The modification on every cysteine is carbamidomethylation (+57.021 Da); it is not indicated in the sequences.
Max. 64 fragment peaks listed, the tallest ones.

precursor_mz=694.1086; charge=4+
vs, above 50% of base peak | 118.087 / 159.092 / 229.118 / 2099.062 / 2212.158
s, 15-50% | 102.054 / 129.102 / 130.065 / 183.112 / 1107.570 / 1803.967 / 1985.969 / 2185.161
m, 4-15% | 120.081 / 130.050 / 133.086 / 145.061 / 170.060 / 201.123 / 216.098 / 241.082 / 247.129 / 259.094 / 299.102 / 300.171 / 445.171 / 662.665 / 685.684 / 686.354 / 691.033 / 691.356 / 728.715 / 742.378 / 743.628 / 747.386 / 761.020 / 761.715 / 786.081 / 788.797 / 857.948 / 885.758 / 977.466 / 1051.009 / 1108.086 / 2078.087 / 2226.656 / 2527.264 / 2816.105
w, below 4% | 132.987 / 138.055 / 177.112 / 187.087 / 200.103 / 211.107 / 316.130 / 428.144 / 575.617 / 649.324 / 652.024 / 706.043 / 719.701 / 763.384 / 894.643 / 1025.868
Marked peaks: y1 = 118.09, y2 = 247.13, b2 = 145.06, b3 = 216.10, b12^2 = 649.32, b18 = 1985.97, b18^3 = 662.67, b19 = 2099.06, b20 = 2212.16, b22 = 2527.26, y2-18 = 229.12, int(AQ) = 200.10, int(EE-18) = 241.08, int(EE) = 259.09, int(LW) = 300.17, int(WE) = 316.13, int(WEE) = 445.17, Imm-E = 102.05, Imm-F = 120.08, Imm-W = 159.09
Possible identities:
1. SGAQYQQHGRALGKFLQDILWEEV - probable
Molecular formula: C125H189N35O37 | Mass error: +2.5 ppm | Order not shown by the fragments: S1-G2, Q4-L12, G13-D18, W21-E22

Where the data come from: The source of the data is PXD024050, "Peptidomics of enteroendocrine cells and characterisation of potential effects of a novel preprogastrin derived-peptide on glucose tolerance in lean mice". The sample was prepared from Mus musculus. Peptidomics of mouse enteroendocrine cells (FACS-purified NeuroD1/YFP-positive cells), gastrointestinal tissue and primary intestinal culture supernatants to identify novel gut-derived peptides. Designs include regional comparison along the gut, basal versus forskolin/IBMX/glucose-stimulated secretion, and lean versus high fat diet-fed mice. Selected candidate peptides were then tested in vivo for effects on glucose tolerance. No enzymatic digestion preceded the measurement of these peptides. Which instrument? Q Exactive.